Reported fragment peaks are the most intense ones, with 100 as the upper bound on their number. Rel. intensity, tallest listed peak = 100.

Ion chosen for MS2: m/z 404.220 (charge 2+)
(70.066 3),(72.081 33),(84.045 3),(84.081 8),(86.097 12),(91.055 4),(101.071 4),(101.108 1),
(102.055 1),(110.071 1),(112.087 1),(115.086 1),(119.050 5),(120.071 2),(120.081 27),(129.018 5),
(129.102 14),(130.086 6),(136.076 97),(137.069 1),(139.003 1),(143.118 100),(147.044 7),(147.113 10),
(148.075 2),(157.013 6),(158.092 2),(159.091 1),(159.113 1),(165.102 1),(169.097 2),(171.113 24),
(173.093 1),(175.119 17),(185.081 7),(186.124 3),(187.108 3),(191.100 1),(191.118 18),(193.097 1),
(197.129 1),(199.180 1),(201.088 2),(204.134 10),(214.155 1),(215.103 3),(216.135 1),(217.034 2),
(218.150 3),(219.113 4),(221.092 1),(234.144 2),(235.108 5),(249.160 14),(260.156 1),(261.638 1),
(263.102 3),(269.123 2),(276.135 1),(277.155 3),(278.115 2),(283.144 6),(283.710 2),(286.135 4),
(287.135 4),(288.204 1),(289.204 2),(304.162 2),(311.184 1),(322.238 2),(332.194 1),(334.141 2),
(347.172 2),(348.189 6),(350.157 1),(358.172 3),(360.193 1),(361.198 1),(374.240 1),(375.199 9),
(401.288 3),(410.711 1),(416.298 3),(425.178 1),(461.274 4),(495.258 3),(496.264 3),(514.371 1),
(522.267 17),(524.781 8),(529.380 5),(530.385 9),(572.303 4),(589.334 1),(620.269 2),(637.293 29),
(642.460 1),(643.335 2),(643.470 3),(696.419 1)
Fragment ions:
y1 +K: 147.113
y2 +S: 234.144
y4 +GG: 348.189
y5 +I: 461.274
y6 +Q: 589.334
b2 +AF: 219.113
b3 +Q: 347.172
y1-H2O: 129.102
y1-NH3: 130.086
y2-H2O: 216.135
y6-NH3: 572.303
y7-NH3²⁺: 360.193
a2: 191.118
imm Q-NH3: 84.045
imm K-NH3: 84.081
imm L/I: 86.097
imm Q: 101.071
imm K: 101.108
imm F: 120.081
Matches:
- AFQIGGSK: 90%
Molecular formula: C36H58N10O11; Backbone bonds with an ion: 5 of 7; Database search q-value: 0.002; Measured neutral mass: 806.425 Da

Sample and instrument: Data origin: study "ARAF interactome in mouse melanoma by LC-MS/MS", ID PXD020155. Species: Mus musculus. Conditions of this sample: strain: NRAS-mutated mouse melanoma cells; material: cultured melanoma cells; medium: HAM F-12 with 10% fetal bovine serum; extract: anti-ARAF immunoprecipitation, on-bead tryptic digest. Enzymatic digestion was performed using trypsin. Data were collected with HCD fragmentation on Q Exactive HF-X.